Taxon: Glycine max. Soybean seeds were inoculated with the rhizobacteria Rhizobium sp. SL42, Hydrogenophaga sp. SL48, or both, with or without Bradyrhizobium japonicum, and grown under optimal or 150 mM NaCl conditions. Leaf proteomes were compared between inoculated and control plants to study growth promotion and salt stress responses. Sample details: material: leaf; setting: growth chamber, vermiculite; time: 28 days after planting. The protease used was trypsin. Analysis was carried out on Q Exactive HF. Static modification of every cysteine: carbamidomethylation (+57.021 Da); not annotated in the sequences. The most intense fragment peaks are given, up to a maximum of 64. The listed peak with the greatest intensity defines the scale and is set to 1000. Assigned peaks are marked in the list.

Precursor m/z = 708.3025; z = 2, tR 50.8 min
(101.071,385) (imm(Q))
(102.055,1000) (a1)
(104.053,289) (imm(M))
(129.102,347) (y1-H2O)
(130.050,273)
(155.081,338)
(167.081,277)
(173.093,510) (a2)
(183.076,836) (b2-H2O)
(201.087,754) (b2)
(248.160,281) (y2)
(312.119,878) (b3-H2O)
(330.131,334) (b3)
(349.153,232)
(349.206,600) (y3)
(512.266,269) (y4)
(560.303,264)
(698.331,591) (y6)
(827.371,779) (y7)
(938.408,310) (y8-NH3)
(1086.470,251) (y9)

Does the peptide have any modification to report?
Nope.

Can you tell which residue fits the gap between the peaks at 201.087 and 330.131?
Difference 129.044, in line with glutamate (E) (residue mass 129.043).

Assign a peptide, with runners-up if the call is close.
EAEMQEADYTTK
P(correct): 99%
Alternative assignments: none

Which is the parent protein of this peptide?
MBD domain-containing protein (LOC100800976, A0A0R0K8M4), residues 174 to 185.